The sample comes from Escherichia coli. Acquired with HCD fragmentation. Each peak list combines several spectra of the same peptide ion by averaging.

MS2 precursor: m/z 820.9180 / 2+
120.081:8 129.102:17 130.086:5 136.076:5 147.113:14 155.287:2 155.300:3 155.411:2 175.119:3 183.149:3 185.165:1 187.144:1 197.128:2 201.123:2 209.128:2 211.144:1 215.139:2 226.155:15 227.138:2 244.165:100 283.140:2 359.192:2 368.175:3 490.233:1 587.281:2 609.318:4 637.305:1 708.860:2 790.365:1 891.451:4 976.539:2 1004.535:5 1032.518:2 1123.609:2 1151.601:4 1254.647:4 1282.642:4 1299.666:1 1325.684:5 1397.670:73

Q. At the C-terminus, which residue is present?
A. Residue: lysine (K).

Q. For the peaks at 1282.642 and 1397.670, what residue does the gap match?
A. They sit 115.028 apart, and that matches aspartate (D) (residue mass 115.027).

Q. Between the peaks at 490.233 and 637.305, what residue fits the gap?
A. Peak-to-peak difference 147.072; matches phenylalanine (F), residue mass 147.068.

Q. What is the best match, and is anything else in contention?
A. E[Glu->pyro-Glu]IPMRPGQLFMDPK
Est. probability: 0.99

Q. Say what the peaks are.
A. 120.081 immonium F; 129.102 y1-H2O; 130.086 y1-NH3; 147.113 y1; 183.149 internal-IP-CO; 197.128 a2; 211.144 internal-IP; 226.155 y2-H2O; 227.138 y2-NH3; 244.165 y2; 283.140 internal-PGQ; 359.192 y3; 490.233 y4; 609.318 b5; 637.305 y5; 708.860 y12++; 891.451 b8; 976.539 a9; 1004.535 b9; 1032.518 y9; 1123.609 a10; 1151.601 b10; 1254.647 a11; 1282.642 b11; 1397.670 b12

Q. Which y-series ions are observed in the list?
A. y1, y2, y3, y4, y5, y9 and y12.

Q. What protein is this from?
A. Glutamate decarboxylase alpha (gadA, P69908), residues 179 to 192 (not unique: other genes encoding it, 1).